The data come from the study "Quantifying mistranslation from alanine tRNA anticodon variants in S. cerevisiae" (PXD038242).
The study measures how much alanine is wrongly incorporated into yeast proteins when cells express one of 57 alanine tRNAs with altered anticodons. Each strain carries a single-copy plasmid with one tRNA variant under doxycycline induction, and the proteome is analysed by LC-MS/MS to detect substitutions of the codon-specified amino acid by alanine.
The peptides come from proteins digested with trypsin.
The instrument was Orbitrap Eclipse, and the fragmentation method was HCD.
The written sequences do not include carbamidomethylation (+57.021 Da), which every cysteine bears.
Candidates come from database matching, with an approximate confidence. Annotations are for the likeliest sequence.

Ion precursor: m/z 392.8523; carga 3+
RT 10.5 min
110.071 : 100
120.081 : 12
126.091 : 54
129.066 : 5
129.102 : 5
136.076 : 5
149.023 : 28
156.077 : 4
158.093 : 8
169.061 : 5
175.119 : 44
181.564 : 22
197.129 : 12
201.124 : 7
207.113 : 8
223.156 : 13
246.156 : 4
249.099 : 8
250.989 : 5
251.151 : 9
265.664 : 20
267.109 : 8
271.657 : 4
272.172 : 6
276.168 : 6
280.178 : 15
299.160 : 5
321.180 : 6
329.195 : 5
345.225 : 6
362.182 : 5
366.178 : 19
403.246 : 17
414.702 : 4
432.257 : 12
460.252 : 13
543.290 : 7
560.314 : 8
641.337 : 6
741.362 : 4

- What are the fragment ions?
  175.119  y1
272.172  y2
460.252  y4
299.160  y5^2
741.362  y7
414.702  y8^2
158.093  y1-NH3
362.182  y7-H2O^2
110.071  immonium H
120.081  immonium F

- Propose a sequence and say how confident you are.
  NSFSSGHSTPR
Conf.: 0.99

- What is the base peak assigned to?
  The peak at m/z 110.071 is assigned to immonium H, which represents the immonium ion of histidine.

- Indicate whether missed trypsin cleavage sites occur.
  None.

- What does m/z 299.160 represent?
  m/z 299.160 = y5^2; the last 5 residues (HSTPR), charge 2+.